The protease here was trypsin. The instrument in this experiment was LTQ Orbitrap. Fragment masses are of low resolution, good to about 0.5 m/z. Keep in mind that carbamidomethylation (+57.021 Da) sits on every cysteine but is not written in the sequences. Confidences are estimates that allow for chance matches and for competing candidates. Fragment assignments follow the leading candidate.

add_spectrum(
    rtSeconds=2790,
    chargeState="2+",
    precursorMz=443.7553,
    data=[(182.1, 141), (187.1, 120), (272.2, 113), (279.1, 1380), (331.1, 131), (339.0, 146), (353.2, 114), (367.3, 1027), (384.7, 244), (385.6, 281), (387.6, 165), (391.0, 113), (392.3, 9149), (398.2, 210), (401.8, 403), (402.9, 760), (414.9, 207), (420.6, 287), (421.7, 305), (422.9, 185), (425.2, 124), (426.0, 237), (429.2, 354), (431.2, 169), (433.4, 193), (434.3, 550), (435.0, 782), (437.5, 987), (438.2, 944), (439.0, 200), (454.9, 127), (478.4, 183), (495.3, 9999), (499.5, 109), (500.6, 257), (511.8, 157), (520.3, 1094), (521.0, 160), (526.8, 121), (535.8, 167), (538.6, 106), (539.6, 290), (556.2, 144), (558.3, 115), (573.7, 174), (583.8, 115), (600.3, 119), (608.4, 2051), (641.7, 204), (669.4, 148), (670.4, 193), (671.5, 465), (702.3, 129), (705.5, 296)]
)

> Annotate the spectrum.
495.3  b5
392.3  y3
608.4  b6
279.1  y2
520.3  y4
367.3  b4
705.5  b7

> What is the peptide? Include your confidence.
LGPVQLPY
Probability correct: 95%

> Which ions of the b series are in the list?
b4, b5, b6 and b7.

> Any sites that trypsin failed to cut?
There are none.